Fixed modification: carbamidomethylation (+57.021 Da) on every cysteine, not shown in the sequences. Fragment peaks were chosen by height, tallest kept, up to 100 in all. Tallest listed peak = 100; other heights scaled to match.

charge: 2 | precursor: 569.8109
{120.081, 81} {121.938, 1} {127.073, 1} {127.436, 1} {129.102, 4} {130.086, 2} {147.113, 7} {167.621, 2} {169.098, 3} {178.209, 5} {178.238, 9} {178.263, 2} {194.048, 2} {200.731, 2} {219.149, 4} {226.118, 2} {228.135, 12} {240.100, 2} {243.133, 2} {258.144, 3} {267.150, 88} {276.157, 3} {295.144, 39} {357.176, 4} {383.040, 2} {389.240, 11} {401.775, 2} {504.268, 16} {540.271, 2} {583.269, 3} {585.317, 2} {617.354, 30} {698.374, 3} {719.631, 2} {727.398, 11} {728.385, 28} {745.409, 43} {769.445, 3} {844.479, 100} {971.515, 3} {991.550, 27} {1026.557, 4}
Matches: {"FFVQLDLEK": "99%"}
Chemical formula: C55H83N11O15
Calculated mass: 1137.6070 Da
Intensity explained: 89%
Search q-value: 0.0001
Peak assignments: 147.113 -> y(1), 276.157 -> y(2), 389.240 -> y(3), 504.268 -> y(4), 617.354 -> y(5), 745.409 -> y(6), 844.479 -> y(7), 991.550 -> y(8), 295.144 -> b(2), 129.102 -> y(1)-H2O, 130.086 -> y(1)-NH3, 258.144 -> y(2)-H2O, 727.398 -> y(6)-H2O, 728.385 -> y(6)-NH3, 267.150 -> a(2), 228.135 -> internal VQ, 243.133 -> internal LE, 357.176 -> internal QLD, 120.081 -> immonium F

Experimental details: Species in the dataset: Spodoptera frugiperda and Trichoplusia ni. The sample: strain: High Five; material: cells; extract: tryptic peptides, high pH reversed-phase prefractionated; method: MaxQuant Andromeda peak list, HCD FTMS. The digestion used trypsin. Multiply charged fragments may be listed at their singly charged m/z, since the data were charge-deconvoluted.